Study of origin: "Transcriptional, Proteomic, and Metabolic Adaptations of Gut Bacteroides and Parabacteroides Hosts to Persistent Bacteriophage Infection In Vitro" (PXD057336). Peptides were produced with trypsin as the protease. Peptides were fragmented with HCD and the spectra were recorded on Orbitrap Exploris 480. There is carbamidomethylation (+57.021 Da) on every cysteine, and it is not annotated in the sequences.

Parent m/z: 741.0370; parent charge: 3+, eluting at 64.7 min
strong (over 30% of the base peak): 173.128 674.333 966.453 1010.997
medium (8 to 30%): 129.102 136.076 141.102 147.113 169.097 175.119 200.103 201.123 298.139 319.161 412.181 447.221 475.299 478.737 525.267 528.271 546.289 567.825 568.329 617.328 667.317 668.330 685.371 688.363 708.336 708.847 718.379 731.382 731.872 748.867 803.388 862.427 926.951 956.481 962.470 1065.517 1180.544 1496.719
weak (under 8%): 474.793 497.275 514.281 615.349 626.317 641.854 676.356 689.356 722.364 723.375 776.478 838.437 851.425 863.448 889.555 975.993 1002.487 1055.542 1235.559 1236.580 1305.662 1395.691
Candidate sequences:
#1 SIPAENITSKDVYDAAVQGDK (confidence 99%)
Theoretical neutral mass: 2220.0910 Da; Precursor error: -0.8 ppm; Share of listed intensity explained: 68%
Fragment ions:
173.128	a2
674.333	y19+++
1010.997	y19++
966.453	y9
962.470	y18++
803.388	y8
201.123	b2
129.102	y1-H2O
926.951	y17++
136.076	Y immonium
688.363	y7
169.097	PA internal
147.113	y1
141.102	PA-CO internal
617.328	y6
1180.544	y11
525.267	PAENI internal
447.221	y4
298.139	PAE internal
412.181	PAEN internal
862.427	y16++
748.867	y14++
319.161	y3
546.289	y5
1065.517	y10
1496.719	y14
1002.487	y19-NH3++
626.317	PAENIT internal